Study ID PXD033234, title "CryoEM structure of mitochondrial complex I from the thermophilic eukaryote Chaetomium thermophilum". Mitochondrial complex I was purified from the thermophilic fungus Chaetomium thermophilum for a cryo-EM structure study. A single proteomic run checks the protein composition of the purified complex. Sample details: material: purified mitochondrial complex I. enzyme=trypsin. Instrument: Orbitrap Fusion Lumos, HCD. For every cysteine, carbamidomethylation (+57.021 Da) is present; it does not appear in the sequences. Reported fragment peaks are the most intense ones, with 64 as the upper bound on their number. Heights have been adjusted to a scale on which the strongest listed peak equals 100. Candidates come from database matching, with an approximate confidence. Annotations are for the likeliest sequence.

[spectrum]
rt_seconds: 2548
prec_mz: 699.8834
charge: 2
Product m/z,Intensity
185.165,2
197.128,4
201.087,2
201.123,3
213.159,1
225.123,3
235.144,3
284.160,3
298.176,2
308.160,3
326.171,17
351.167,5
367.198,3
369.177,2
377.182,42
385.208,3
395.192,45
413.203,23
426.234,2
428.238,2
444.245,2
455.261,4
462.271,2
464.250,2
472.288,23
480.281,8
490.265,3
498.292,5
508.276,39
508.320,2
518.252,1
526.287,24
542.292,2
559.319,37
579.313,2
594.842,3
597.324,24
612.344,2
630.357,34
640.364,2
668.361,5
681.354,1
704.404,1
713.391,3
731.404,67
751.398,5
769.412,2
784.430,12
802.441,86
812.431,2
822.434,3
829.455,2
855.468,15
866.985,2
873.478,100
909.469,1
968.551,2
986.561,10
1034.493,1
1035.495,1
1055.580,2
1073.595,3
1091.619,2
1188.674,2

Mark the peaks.
ion	m/z
y4	472.29
y5 +S	559.32
y6 +A	630.36
y7 +T	731.40
y8 +A	802.44
y9 +A	873.48
y10 +L	986.56
y11 +S	1073.60
b2 +[Gln->pyro-Glu]-QI	225.12
b3 +T	326.17
b4 +S	413.20
b5 +L	526.29
b6 +A	597.32
b7 +A	668.36
b8 +T	769.41
y4-NH3	455.26
y5-NH3	542.29
y6-H2O	612.34
y7-H2O	713.39
y8-H2O	784.43
y9-H2O	855.47
y9-H2O++	428.24
y10-H2O	968.55
y11-H2O	1055.58
b3-H2O	308.16
b4-H2O	395.19
b5-H2O	508.28
b6-H2O	579.31
b8-H2O	751.40
b9-H2O	822.43
b10-H2O	909.47
a2	197.13
a3	298.18
a4	385.21
a5	498.29
a7	640.36
int. SL	201.12

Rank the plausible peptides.
[Gln->pyro-Glu]-QITSLAATASPTVR
Probability correct: 0.99
Other contenders: -

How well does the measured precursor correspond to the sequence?
The theoretical m/z is 699.8830, which gives an error of +0.6 ppm.

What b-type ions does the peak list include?
b2, b3, b4, b5, b6, b7 and b8.

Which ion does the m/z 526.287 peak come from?
m/z 526.287 is identified as b5, representing the first 5 residues (QITSL), charge 1+.

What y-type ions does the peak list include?
y4, y5, y6, y7, y8, y9, y10 and y11.